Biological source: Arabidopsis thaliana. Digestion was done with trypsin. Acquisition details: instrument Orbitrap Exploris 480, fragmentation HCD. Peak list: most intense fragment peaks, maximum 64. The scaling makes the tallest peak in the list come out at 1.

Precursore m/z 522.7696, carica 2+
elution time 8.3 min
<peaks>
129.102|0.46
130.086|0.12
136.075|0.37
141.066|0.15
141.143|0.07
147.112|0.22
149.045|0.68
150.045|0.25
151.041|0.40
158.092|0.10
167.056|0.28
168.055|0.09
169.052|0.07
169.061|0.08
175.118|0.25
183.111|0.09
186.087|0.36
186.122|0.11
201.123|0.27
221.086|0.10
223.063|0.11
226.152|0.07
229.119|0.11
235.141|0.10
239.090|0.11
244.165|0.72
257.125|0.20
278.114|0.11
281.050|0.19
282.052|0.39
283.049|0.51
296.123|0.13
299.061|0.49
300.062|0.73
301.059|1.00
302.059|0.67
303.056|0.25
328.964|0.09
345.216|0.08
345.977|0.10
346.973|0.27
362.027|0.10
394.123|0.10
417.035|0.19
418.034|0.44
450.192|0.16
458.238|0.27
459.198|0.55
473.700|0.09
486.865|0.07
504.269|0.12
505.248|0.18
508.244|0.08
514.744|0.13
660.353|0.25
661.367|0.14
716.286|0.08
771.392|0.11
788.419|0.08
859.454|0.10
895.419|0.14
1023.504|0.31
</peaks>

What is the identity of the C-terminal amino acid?
K, lysine.

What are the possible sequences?
ANAQSEVTPK
ID confidence: very high

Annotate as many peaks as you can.
y1-18 (129.102), y1-17 (130.086), y1 (147.112), a2 (158.092), b2-17 (169.061), b2 (186.087), y2 (244.165), b3 (257.125), y3 (345.216), y6 (660.353), y7-17 (771.392), y7 (788.419), y8 (859.454)

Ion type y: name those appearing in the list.
y1, y2, y3, y6, y7 and y8.

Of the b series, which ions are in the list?
b2 and b3.

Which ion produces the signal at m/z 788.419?
At m/z 788.419: y7, corresponding to the last 7 residues (QSEVTPK), charge 1+.

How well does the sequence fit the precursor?
The expected m/z is 522.7696, making the error -0.1 ppm.